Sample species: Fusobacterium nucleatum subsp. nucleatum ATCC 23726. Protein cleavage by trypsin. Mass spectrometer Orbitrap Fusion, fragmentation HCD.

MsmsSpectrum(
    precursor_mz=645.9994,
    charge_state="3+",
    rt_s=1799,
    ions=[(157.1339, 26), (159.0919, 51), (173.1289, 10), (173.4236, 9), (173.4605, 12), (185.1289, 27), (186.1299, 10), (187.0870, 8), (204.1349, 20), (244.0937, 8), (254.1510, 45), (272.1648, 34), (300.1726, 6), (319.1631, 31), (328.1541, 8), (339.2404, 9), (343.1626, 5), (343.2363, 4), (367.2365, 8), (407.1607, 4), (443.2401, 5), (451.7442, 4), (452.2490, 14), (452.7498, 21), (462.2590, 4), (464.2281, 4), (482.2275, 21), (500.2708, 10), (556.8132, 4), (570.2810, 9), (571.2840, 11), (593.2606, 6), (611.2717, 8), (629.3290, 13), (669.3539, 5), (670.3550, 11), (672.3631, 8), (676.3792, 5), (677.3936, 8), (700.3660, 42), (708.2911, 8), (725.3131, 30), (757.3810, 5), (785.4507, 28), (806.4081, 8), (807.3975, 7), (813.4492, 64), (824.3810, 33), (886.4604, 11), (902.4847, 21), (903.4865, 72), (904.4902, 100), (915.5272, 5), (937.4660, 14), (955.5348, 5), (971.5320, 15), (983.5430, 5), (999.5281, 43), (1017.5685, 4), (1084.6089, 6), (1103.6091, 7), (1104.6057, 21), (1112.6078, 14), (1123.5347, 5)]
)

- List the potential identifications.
  - LTREEAIWLVNEYDGK - very strong, 99%

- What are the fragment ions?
  159.0919: W immonium | 204.1349: y2 | 319.1631: y3 | 343.1626: int VNE | 407.1607: int NEY | 482.2275: y4 | 500.2708: b8++ | 556.8132: b9++ | 593.2606: y5-H2O | 611.2717: y5 | 629.3290: b5 | 700.3660: b6 | 708.2911: y6-NH3 | 725.3131: y6 | 785.4507: a7 | 813.4492: b7 | 824.3810: y7 | 937.4660: y8 | 971.5320: a8 | 999.5281: b8 | 1112.6078: b9 | 1123.5347: y9

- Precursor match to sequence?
  The calculated value is m/z 645.9985, and the resulting error is +1.3 ppm.

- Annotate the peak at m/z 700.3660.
  m/z 700.3660 represents b6, namely the first 6 residues (LTREEA), charge 1+.